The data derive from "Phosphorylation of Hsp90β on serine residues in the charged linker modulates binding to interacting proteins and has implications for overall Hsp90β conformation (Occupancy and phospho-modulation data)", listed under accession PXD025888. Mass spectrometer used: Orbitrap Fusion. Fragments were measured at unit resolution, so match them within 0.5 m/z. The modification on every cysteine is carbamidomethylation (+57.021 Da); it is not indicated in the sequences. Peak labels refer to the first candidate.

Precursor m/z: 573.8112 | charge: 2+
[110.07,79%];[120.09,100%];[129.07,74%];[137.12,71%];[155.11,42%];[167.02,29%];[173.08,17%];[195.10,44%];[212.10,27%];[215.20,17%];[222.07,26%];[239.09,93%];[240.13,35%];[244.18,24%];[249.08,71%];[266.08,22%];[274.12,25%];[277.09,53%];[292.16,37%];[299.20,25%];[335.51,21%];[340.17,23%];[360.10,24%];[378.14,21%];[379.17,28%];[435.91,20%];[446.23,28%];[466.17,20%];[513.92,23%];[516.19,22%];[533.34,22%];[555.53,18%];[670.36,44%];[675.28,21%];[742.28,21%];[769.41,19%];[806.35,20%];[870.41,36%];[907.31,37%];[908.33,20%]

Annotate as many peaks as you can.
110.07 H immonium
137.12 y1-H2O
155.11 y1
249.08 a2
274.12 y2-H2O
277.09 b2
292.16 y2
360.10 b3-H2O
378.14 b3
435.91 y7++
516.19 y4-NH3
533.34 y4
670.36 y5
742.28 b6
769.41 y6
870.41 y7

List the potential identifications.
FETVHQIHK(+8.01)
Assignment confidence: secure

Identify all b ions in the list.
b2, b3 and b6.

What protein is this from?
55 kDa erythrocyte membrane protein (MPP1, Q00013), residues 363 to 371.

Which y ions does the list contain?
y1, y2, y4, y5, y6 and y7.